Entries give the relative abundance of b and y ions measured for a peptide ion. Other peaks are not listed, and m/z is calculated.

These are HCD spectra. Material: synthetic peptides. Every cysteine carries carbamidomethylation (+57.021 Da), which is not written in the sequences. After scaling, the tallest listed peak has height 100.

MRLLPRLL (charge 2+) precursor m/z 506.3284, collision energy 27
132.102|64 y1
245.186|23 y2
288.149|38 b2
384.239|90 b6²⁺
401.233|12 b3
440.781|36 b7²⁺
514.317|58 b4
611.424|33 y5
724.508|100 y6

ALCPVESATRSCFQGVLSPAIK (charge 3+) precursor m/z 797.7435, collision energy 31
147.113|7 y1
185.128|17 b2
260.197|7 y2
331.234|1 y3
345.159|36 b3
428.287|33 y4
515.319|12 y5
541.280|1 b5
628.403|9 y6
670.323|1 b6
727.471|2 y7
731.895|2 y13²⁺
782.419|6 y14²⁺
784.493|11 y8
817.938|6 y15²⁺
861.454|25 y16²⁺
882.414|2 b16²⁺
912.551|2 y9
925.975|29 y17²⁺
975.509|13 y18²⁺
1024.036|100 y19²⁺
1059.620|1 y10
1104.051|12 y20²⁺
1306.682|1 y12

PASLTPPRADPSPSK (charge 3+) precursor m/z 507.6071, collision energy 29
147.113|7 y1
169.097|36 b2
234.145|3 y2
256.129|15 b3
258.145|1 y5²⁺
331.198|30 y3
369.213|4 b4
418.230|4 y4
429.227|1 y8²⁺
470.261|7 b5
477.754|1 y9²⁺
503.769|27 b10²⁺
515.282|100 y5
526.280|35 y10²⁺
552.296|1 b11²⁺
576.804|25 y11²⁺
595.812|4 b12²⁺
630.309|1 y6
633.346|11 y12²⁺
676.862|87 y13²⁺
687.854|1 b14²⁺
701.346|1 y7
712.381|54 y14²⁺
954.500|1 y9
1051.553|12 y10
1152.601|3 y11

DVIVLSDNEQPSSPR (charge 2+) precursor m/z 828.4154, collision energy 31
175.119|16 y1
215.103|47 b2
272.172|28 y2
328.187|100 b3
359.204|7 y3
427.255|51 b4
540.339|9 b5
543.289|80 y5
671.347|25 y6
742.398|6 b7
800.390|12 y7
914.433|25 y8
985.484|7 b9
1029.460|24 y9
1116.492|86 y10
1229.576|66 y11
1328.644|29 y12

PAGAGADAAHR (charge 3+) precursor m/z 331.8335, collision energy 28
156.593|28 y2²⁺
169.097|19 b2
175.119|35 y1
192.111|21 y3²⁺
226.119|30 b3
227.630|28 y4²⁺
312.178|66 y2
349.172|36 y7²⁺
354.177|43 b5
383.215|100 y3
384.691|38 y8²⁺
454.252|93 y4
540.241|48 b7
569.279|71 y5
640.316|23 y6
697.338|75 y7

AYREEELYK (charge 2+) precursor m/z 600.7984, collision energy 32
147.113|64 y1
235.108|2 b2
310.176|53 y2
389.672|7 b6²⁺
391.209|5 b3
423.260|10 y3
446.214|3 b7²⁺
483.748|1 y7²⁺
520.251|3 b4
527.746|1 b8²⁺
552.303|4 y4
565.280|2 y8²⁺
649.294|14 b5
681.345|2 y5
778.337|100 b6
810.388|4 y6
891.421|95 b7
966.489|1 y7
1054.484|49 b8

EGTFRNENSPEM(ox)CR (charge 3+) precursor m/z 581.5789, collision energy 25
175.119|2 y1
187.071|4 b2
241.596|1 y3²⁺
288.119|3 b3
335.150|5 y2
354.644|90 y5²⁺
398.160|18 y6²⁺
417.691|1 b7²⁺
435.187|1 b4
455.181|2 y7²⁺
474.712|3 b8²⁺
482.185|10 y3
518.228|12 b9²⁺
519.703|1 y8²⁺
591.289|1 b5
611.228|16 y4
654.775|7 y10²⁺
705.331|2 b6
708.280|100 y5
728.309|11 y11²⁺
778.833|9 y12²⁺
795.312|17 y6
807.343|6 y13²⁺
834.374|3 b7
909.355|5 y7
948.417|6 b8
1035.449|11 b9
1152.441|1 y9